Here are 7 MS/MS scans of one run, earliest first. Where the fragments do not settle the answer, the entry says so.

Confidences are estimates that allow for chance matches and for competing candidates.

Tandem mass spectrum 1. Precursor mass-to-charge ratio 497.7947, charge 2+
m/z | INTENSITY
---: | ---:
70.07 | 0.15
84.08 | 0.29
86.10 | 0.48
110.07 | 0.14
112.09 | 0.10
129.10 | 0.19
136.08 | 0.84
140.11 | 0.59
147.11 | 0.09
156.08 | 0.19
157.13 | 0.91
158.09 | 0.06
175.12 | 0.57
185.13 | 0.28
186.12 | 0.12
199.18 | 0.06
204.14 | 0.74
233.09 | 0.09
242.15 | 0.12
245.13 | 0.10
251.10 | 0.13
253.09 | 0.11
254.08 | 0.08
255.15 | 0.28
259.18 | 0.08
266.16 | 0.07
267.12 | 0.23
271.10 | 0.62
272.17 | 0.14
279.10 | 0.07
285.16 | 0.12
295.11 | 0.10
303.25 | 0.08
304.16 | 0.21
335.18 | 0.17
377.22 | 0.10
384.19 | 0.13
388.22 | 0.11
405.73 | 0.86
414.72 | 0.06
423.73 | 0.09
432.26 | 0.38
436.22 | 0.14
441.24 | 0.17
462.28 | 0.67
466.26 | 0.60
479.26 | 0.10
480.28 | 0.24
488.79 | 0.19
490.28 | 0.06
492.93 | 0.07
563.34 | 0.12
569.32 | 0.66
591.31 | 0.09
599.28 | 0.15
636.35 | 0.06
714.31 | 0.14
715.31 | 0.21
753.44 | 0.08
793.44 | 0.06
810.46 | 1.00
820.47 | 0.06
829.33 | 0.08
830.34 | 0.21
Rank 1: ALGK(+56.03)HKER
Posterior probability: 90%
Monoisotopic mass: 993.5720 Da; Cleavages seen: 7 of 7; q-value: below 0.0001; Stretches of unproven order: none
Assignments: 810.46: y(6), 157.13: a(2), 405.73: y(6) 2+, 462.28: y(7) 2+, 569.32: y(4), 175.12: y(1), 86.10: immonium L/I, 432.26: y(3), 84.08: immonium K-NH3, 185.13: b(2), 304.16: y(2), 488.79: precursor-H2O 2+, 110.07: immonium H, 285.16: y(4) 2+, 242.15: b(3), 563.34: b(5), 377.22: y(5) 2+, 112.09: immonium R-NH3, 753.44: y(5), 266.16: HK internal, 820.47: b(7), 158.09: y(1)-NH3, 793.44: y(6)-NH3

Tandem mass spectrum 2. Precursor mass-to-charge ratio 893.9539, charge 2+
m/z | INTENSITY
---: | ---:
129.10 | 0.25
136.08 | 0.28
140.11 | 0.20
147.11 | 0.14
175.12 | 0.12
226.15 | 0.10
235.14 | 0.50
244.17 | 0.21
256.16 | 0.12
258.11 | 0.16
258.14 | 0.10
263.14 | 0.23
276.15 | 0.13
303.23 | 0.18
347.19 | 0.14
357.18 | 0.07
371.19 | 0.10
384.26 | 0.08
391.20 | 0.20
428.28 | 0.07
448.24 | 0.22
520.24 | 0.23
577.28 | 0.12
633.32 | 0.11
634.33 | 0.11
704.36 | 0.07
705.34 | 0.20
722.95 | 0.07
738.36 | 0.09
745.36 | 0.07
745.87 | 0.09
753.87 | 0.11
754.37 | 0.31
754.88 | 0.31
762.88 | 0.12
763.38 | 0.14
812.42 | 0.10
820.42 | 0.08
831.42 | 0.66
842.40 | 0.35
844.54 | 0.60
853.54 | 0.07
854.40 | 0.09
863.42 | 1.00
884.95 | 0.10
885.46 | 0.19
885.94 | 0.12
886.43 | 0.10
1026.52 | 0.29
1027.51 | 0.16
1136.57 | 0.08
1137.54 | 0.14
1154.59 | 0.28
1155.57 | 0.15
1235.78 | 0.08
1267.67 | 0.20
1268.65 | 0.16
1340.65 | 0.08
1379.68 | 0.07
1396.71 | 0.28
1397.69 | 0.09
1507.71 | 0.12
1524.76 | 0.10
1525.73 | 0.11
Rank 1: YVQELQK(+56.03)HQETAEK
Posterior probability: 90%
Monoisotopic mass: 1785.8897 Da; Cleavages seen: 13 of 13; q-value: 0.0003; Stretches of unproven order: none
Assignments: 235.14: a(2), 842.40: y(7), 754.37: y(12)-NH3 2+, 1026.52: y(8), 136.08: immonium Y, 1154.59: y(9), 1396.71: y(11), 129.10: y(1)-H2O, 520.24: b(4), 263.14: b(2), 448.24: y(4), 1267.67: y(10), 391.20: b(3), 705.34: y(6), 885.46: precursor-NH3 2+, 258.11: QE internal, 147.11: y(1), 1137.54: y(9)-NH3, 763.38: y(12) 2+ isotope, 347.19: y(3), 276.15: y(2), 762.88: y(12) 2+, 577.28: y(5), 1507.71: y(12)-NH3, 634.33: y(10) 2+, 753.87: y(12)-H2O 2+, 633.32: b(5), 884.95: precursor-H2O 2+, 371.19: QEL internal, 258.14: y(2)-H2O, 1524.76: y(12), 812.42: y(13) 2+, 1136.57: y(9)-H2O, 357.18: VQE internal, 1379.68: y(11)-NH3

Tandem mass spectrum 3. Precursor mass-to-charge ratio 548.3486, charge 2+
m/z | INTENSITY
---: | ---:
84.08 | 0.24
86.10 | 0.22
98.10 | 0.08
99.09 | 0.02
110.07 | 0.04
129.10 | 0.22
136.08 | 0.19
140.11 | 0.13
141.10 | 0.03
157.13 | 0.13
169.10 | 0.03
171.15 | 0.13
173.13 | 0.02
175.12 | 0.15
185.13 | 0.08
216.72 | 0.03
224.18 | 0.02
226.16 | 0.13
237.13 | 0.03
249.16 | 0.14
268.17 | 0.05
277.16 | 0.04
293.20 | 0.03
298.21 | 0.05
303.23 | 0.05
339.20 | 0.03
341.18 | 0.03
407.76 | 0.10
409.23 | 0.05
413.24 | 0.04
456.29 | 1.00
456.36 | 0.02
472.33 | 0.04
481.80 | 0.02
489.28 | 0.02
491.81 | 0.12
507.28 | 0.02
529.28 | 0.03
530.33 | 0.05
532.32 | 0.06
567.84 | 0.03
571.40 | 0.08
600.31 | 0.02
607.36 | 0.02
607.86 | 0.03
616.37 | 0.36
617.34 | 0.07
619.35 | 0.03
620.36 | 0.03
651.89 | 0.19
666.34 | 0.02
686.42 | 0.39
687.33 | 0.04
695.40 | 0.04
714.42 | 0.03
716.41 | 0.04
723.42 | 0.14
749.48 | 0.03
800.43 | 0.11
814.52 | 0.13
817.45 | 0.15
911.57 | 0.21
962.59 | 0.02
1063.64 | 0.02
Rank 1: LAPKDVK(+56.03)IR
Posterior probability: 90%
Monoisotopic mass: 1094.6812 Da; Cleavages seen: 7 of 8; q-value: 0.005; Stretches of unproven order: K7-I8
Assignments: 456.29: y(7) 2+, 686.42: y(5), 84.08: immonium K-NH3, 86.10: immonium L/I, 911.57: y(7), 175.12: y(1), 157.13: a(2), 814.52: y(6), 226.16: PK internal, 491.81: y(8) 2+, 407.76: y(6) 2+, 571.40: y(4), 185.13: b(2), 298.21: K(+56.03)I internal, 472.33: y(3), 169.10: AP internal, 341.18: PKD internal, 141.10: AP-CO internal

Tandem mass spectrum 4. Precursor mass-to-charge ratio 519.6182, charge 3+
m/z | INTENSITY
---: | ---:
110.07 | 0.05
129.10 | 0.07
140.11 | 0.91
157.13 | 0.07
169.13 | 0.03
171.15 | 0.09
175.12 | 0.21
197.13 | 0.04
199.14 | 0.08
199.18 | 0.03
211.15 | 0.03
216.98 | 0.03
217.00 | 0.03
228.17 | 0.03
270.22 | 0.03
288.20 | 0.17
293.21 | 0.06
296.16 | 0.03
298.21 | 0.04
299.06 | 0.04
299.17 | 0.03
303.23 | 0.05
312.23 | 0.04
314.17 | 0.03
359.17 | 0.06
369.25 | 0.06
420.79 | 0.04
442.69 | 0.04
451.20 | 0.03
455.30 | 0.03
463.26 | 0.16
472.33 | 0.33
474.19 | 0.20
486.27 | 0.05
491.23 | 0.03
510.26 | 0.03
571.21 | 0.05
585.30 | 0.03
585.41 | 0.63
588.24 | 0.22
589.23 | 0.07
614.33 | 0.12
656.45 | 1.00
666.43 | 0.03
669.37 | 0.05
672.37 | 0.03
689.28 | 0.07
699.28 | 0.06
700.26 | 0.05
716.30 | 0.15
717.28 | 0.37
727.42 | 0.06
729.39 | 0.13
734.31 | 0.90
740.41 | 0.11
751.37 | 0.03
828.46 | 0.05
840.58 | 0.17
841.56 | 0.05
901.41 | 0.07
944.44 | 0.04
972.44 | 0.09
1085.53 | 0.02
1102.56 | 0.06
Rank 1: EVGEDSGARALLALR
Posterior probability: 30%
Assignments: 656.45: y(6), 585.41: y(5), 472.33: y(4), 175.12: y(1), 288.20: y(2), 972.44: b(10), 901.41: b(9), 369.25: ALLA internal, 293.21: y(5) 2+, 442.69: b(9)-NH3 2+, 944.44: a(10), 298.21: ALL internal, 451.20: b(9) 2+, 455.30: y(4)-NH3, 1085.53: b(11)

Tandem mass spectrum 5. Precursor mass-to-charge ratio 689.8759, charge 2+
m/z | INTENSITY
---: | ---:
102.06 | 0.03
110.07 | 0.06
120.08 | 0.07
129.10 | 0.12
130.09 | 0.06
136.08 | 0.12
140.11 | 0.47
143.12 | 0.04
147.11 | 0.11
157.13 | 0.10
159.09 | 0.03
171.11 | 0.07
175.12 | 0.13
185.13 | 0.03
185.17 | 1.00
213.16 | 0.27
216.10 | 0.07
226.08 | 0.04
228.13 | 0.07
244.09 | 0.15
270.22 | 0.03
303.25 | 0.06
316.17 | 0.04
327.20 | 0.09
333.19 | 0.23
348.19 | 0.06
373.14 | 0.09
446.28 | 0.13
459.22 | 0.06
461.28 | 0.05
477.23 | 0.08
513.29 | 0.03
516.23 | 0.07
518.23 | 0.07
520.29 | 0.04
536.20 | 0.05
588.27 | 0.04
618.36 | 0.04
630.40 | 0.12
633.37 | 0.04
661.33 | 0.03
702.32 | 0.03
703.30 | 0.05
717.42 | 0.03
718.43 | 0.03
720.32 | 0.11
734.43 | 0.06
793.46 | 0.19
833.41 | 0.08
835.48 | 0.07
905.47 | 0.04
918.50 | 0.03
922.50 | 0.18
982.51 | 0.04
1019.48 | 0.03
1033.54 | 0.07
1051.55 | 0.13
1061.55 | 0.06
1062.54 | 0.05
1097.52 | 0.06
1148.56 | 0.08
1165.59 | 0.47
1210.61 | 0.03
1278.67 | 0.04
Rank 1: VINEEYK(+56.03)IWK picked at isotope +1
Posterior probability: 90%
Monoisotopic mass: 1376.7340 Da; Cleavages seen: 9 of 9; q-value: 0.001; Stretches of unproven order: none
Assignments: 185.17: a(2), 1165.59: y(8), 213.16: b(2), 333.19: y(2), 793.46: y(5), 922.50: y(6), 244.09: NE internal, 1051.55: y(7), 446.28: y(3), 630.40: y(4), 136.08: immonium Y, 129.10: y(1)-H2O, 147.11: y(1), 327.20: b(3), 373.14: NEE internal, 477.23: EYK(+56.03) internal, 1148.56: y(8)-NH3, 216.10: NE-CO internal, 1033.54: y(7)-H2O, 228.13: IN internal, 348.19: YK(+56.03) internal, 130.09: y(1)-NH3, 459.22: EYK(+56.03)-H2O internal, 461.28: YK(+56.03)I internal, 536.20: NEEY internal, 316.17: y(2)-NH3, 905.47: y(6)-NH3, 226.08: NE-H2O internal, 1278.67: y(9), 102.06: immonium E, 159.09: immonium W

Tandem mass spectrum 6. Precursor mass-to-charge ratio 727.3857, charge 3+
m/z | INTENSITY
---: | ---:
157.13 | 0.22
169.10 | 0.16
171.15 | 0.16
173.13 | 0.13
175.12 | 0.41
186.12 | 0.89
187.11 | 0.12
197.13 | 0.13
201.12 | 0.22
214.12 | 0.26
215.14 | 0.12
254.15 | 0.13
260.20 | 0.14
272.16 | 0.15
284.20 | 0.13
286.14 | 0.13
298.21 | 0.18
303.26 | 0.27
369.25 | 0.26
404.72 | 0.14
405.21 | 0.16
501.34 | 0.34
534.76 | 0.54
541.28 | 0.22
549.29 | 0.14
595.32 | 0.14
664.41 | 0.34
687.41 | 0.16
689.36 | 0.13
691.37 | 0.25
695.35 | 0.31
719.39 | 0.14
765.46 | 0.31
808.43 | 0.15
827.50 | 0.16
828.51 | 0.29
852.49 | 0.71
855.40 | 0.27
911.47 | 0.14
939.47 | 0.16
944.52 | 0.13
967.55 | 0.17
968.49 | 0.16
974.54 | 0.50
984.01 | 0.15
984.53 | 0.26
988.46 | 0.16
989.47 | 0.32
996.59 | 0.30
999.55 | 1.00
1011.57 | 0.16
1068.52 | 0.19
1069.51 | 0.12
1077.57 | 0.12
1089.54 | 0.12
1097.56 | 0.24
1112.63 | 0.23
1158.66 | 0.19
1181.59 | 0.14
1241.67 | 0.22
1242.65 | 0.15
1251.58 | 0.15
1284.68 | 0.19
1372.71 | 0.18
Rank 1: NVTKDHIMEIFSTYGK(+56.03)IK
Posterior probability: 85%
Monoisotopic mass: 2179.1347 Da; Cleavages seen: 11 of 17; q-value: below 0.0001; Stretches of unproven order: N1-V2, T3-H6, G15-K16, I17-K18
Assignments: 999.55: y(8), 186.12: a(2), 852.49: y(7), 534.76: b(9) 2+, 664.41: y(5), 501.34: y(4), 695.35: b(6), 765.46: y(6), 214.12: b(2), 1112.63: y(9), 201.12: VT internal, 1241.67: y(10), 1068.52: b(9), 1372.71: y(11), 298.21: K(+56.03)I internal, 405.21: YGK(+56.03) internal, 939.47: b(8), 984.01: y(16) 2+, 808.43: b(7), 260.20: y(2), 404.72: b(7) 2+, 1181.59: b(10), 173.13: VT-CO internal

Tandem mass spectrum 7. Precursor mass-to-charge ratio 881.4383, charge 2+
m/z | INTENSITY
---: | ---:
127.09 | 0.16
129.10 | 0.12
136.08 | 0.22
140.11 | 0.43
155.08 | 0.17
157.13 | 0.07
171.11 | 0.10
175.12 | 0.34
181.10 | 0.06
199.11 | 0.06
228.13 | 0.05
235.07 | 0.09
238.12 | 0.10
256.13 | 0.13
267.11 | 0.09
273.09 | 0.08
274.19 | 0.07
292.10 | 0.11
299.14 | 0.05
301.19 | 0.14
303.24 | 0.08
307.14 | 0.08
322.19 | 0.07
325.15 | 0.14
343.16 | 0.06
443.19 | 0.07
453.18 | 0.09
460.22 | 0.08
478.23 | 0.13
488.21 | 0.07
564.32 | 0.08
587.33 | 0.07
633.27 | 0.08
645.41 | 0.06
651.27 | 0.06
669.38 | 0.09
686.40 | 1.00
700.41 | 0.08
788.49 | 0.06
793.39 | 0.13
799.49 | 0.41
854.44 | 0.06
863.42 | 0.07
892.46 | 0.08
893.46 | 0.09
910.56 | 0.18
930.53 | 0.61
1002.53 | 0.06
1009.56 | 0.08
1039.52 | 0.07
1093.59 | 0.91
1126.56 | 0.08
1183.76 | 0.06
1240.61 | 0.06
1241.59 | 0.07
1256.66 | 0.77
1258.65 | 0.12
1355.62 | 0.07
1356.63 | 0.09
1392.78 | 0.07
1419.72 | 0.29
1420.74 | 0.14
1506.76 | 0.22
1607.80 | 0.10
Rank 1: GPTSYYYMLPMK(+56.03)VR
Posterior probability: 90%
Monoisotopic mass: 1760.8630 Da; Cleavages seen: 10 of 13; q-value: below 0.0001; Stretches of unproven order: G1-P2, P10-K12
Assignments: 686.40: y(5), 1093.59: y(8), 1256.66: y(9), 930.53: y(7), 799.49: y(6), 175.12: y(1), 1419.72: y(10), 136.08: immonium Y, 1506.76: y(11), 155.08: b(2), 127.09: a(2), 325.15: b(4)-H2O, 256.13: b(3), 171.11: PT-CO internal, 238.12: b(3)-H2O, 1607.80: y(12), 669.38: y(5)-NH3, 488.21: b(5)-H2O, 274.19: y(2), 199.11: PT internal, 181.10: PT-H2O internal, 651.27: b(6)-H2O, 343.16: b(4), 228.13: a(3)

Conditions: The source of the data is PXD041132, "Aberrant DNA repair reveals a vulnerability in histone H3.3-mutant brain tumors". The origin of the sample is Homo sapiens. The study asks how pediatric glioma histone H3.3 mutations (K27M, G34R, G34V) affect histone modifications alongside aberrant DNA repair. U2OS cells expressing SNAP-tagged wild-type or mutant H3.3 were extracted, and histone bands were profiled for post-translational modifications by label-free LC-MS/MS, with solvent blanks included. Total extracts run on SDS-PAGE; histone and SNAP-H3.3 bands excised, propionylated, trypsin digested, C8 StageTip cleaned; C18 nanoLC 50-min gradient, Q Exactive HF DDA top10. Sample details: strain: U2OS; material: cells (histone gel bands from total extract). Protease used: trypsin. Mass spectrometer: Q Exactive HF. Fragmentation method: HCD.